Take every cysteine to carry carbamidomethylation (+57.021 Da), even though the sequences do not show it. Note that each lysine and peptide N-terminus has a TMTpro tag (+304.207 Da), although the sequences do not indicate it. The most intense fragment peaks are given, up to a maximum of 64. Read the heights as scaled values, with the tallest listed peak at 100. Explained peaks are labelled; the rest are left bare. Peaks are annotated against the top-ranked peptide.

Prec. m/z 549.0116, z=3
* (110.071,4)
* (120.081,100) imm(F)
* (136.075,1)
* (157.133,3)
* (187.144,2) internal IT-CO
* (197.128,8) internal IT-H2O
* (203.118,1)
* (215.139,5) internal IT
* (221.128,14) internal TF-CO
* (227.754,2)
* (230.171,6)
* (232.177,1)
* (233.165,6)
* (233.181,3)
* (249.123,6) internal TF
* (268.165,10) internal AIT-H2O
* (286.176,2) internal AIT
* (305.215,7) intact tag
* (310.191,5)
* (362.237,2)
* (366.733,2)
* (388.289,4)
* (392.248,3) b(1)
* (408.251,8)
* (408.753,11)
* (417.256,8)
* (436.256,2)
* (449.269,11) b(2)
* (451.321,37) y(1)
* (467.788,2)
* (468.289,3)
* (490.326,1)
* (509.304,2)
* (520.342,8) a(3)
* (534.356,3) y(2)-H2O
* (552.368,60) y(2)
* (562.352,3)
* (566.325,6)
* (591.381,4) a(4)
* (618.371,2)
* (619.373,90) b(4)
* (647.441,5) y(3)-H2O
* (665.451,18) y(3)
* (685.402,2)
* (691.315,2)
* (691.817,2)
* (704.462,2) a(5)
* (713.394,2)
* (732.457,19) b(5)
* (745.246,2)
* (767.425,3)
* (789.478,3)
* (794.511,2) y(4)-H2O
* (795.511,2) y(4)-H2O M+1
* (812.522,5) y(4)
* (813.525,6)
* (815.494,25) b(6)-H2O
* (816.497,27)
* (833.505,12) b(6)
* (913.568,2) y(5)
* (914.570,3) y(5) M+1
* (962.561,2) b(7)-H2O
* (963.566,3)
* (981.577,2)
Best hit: SGVAITFLTK - 0.99
Modified residues: only the fixed ones; Molecular formula: C64[13C]14H131N13[15N]4O20; Calculated mass: 1644.0107 Da; Precursor neutral mass: 1644.013 Da; Residues whose order the peaks leave open: V3-A4

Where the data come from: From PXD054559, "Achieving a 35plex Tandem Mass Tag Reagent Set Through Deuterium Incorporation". The sample was prepared from Homo sapiens. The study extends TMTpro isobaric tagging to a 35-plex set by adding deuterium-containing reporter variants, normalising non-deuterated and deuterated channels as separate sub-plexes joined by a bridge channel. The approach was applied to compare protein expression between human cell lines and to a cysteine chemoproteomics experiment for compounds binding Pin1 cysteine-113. Conditions of this sample: material: cells. Enzymatic digestion was performed using trypsin. The peptide ions were fragmented by HCD.